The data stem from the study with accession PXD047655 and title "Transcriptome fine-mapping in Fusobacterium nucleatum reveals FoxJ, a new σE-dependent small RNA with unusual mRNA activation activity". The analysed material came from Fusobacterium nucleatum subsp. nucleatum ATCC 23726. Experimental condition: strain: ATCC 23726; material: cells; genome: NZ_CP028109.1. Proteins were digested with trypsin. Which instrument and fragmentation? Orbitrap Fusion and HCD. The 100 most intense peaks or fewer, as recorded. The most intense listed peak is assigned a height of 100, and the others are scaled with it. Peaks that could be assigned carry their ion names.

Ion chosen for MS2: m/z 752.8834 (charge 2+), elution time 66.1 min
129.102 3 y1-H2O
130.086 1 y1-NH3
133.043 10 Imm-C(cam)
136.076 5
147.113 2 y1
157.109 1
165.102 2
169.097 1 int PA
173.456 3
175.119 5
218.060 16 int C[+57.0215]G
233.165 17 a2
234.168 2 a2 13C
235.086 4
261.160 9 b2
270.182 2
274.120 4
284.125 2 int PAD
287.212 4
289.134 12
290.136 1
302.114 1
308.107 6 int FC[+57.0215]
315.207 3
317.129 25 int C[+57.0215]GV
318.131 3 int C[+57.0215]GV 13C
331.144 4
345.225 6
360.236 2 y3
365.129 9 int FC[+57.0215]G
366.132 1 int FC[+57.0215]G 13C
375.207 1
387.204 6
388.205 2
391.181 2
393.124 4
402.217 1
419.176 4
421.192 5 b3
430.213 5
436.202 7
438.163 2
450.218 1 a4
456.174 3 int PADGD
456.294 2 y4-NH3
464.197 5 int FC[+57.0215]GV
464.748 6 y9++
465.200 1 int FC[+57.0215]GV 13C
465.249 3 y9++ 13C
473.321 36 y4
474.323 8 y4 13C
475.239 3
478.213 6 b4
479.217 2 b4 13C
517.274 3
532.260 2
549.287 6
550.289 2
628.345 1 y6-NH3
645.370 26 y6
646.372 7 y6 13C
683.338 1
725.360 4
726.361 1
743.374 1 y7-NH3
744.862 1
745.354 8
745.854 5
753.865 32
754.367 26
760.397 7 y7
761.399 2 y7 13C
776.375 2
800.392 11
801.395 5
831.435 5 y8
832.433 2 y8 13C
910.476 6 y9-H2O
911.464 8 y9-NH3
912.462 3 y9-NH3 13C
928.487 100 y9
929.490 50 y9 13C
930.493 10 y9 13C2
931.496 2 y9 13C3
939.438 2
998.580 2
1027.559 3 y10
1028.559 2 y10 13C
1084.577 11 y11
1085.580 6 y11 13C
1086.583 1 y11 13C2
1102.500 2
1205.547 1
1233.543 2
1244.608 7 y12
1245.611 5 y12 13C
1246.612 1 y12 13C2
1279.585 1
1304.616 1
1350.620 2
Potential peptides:
1. LFC[+57.0215]GVPADGDLRGK (prob. 0.99)
Modified residues: carbamidomethylation on C3
Chemical formula: C65H105N19O20S
Calculated monoisotopic mass: 1503.7504 Da
Precursor mass error: +1.2 ppm
Intensity explained: 68%
Bonds covered: 10 of 13
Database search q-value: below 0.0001
Order not shown by the fragments: L1-F2, G9-D10, R12-G13